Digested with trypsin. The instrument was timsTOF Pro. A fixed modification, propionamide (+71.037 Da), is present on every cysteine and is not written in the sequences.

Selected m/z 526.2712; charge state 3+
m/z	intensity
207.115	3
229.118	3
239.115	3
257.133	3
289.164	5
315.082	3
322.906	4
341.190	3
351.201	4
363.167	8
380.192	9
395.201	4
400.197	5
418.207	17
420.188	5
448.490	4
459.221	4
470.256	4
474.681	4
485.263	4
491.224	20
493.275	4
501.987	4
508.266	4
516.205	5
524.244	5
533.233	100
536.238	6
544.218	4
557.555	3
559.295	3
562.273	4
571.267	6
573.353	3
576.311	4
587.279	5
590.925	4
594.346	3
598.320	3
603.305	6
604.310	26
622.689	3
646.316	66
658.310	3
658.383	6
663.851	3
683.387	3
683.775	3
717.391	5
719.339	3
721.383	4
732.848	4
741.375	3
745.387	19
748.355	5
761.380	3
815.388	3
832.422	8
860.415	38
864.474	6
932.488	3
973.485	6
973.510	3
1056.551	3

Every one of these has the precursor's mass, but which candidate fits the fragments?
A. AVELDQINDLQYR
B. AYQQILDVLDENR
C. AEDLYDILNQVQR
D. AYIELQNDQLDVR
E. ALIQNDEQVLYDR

Answer: B
Ion matches (b and y): 0 for A, 12 for B, 1 for C, 2 for D and 0 for E.

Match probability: 0.99
Matched peaks: 207.12 -> a2; 229.12 -> internal LD; 289.16 -> y2; 363.17 -> b3; 400.20 -> y3-H2O; 418.21 -> y3; 420.19 -> internal YQQ; 491.22 -> b4; 516.21 -> y4-NH3; 533.23 -> y4; 576.31 -> a5; 587.28 -> b5-NH3; 604.31 -> b5; 646.32 -> y5; 717.39 -> b6; 745.39 -> y6; 815.39 -> b7-NH3; 832.42 -> b7; 860.42 -> y7; 973.49 -> y8